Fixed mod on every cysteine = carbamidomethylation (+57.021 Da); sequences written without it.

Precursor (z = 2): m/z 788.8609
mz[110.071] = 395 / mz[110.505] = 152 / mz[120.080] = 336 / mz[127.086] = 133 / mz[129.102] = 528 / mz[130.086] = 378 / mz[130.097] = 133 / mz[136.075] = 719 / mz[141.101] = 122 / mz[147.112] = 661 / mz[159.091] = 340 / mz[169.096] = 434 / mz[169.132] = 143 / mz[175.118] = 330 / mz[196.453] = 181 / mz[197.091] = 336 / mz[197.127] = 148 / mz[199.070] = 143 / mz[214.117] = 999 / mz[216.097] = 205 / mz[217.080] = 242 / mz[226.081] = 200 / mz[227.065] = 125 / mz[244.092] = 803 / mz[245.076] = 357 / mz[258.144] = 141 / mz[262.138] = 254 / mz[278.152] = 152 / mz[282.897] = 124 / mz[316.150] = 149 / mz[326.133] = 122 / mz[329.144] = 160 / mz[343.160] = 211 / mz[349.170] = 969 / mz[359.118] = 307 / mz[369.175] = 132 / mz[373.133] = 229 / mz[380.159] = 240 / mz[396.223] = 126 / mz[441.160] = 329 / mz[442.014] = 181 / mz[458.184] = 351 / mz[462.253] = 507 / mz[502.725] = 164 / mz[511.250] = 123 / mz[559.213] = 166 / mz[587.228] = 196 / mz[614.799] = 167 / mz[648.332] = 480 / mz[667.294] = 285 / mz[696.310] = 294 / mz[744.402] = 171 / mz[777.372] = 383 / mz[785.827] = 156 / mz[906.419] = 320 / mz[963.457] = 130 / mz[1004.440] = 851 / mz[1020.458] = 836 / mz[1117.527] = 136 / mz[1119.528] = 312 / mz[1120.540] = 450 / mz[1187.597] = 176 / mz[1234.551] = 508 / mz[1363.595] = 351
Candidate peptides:
1) VNEDVNEEWISDK (prob. 99%)
Modified residues: none | Monoisotopic mass: 1575.7053 Da | Explained intensity: 61% | From protein: NADH-ubiquinone oxidoreductase 75 kDa subunit, mitochondrial (NDUFS1, A0A671UI22) | Position in protein: 299-311 | Observed mass: 1575.707 Da | Order taken from the database: V1-N2
Labelled peaks: 129.102 [y1-H2O] | 130.086 [y1-NH3] | 147.112 [y1] | 159.091 [imm W] | 197.091 [b2-NH3] | 214.117 [b2] | 216.097 [int NE-CO] | 217.080 [int ED-CO] | 226.081 [int NE-H2O] | 227.065 [int ED-H2O] | 244.092 [int NE] | 245.076 [int ED] | 262.138 [y2] | 316.150 [int ISD] | 326.133 [b3-NH3] | 329.144 [int DVN] | 343.160 [b3] | 349.170 [y3] | 359.118 [int NED] | 373.133 [int NEE] | 441.160 [b4-NH3] | 458.184 [b4] | 462.253 [y4] | 559.213 [int NEEW] | 648.332 [y5] | 777.372 [y6] | 906.419 [y7] | 1020.458 [y8] | 1119.528 [y9] | 1234.551 [y10] | 1363.595 [y11]

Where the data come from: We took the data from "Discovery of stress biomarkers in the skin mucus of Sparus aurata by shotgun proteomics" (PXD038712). Species sampled: Sparus aurata. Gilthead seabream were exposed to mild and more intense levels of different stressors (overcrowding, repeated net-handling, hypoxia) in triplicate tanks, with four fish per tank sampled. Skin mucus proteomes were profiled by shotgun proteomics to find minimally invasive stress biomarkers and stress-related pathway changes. Experimental condition: material: skin mucus; treatment: hypoxia. Proteins were cut into peptides with trypsin. These spectra were measured on Q Exactive.